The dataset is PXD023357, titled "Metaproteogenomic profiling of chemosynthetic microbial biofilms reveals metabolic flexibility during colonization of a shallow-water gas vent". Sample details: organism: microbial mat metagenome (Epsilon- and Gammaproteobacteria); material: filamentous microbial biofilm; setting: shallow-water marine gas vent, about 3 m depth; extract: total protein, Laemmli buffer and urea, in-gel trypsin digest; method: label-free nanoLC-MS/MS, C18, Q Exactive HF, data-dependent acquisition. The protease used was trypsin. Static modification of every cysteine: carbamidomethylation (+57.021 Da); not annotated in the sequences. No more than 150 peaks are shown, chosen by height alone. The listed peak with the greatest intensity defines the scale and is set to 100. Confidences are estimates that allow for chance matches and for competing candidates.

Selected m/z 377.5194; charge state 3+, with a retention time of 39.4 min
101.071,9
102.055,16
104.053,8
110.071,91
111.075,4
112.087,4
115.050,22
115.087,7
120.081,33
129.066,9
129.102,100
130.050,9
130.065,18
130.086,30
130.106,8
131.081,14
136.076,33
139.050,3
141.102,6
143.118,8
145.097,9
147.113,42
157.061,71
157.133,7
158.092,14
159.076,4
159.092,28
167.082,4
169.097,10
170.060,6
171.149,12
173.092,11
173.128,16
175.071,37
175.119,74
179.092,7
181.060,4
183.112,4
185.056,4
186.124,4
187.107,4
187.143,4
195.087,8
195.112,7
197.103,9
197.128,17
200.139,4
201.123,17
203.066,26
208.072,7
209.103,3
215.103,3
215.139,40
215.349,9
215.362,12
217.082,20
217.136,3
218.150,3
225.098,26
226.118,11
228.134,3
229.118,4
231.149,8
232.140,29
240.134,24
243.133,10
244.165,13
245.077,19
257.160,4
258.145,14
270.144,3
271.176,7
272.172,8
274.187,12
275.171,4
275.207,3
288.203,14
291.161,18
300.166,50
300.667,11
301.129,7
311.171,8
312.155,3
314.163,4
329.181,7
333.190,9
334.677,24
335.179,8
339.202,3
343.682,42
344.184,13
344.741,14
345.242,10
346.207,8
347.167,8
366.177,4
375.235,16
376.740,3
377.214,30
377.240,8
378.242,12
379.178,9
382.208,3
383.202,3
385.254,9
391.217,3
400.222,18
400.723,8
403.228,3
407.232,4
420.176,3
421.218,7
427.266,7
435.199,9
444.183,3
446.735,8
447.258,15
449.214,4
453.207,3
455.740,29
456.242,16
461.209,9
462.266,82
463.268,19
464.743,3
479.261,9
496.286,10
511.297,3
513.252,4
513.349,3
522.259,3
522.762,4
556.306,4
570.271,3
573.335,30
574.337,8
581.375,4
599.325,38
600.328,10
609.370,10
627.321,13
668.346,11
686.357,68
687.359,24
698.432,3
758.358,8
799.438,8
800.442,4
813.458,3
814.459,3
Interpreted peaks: y1 175.119, y2 288.203, y3 375.235, y4 462.266, y5 599.325, y5^2 300.166, y6 686.357, y6^2 343.682, y7 799.438, y7^2 400.222, y8^2 464.743, y9^2 522.259, b2 203.066, y1-17 158.092, y2-17 271.176, y5-18^2 291.161, y6-18 668.346, y6-18^2 334.677, y7-18^2 391.217, y8-18^2 455.740, y9-18^2 513.252, b2-18 185.056, a2 175.071, imm. E 102.055, imm. H 110.071, imm. R-17 112.087, imm. H+i 111.075, y5^2+i 300.667, y6-18^2+i 335.179, y6^2+i 344.184, y7^2+i 400.723, y8-18^2+i 456.242, y4+i 463.268, y9^2+i 522.762, y5+i 600.328, y6+i 687.359, y7+i 800.442
Shortlist: {"SDELSHSSLR": "99%"}
Modifications: none; Elemental formula: C45H75N15O19; Calculated monoisotopic mass: 1129.5364 Da; Measured neutral mass: 1129.536 Da; Stretches of unproven order: none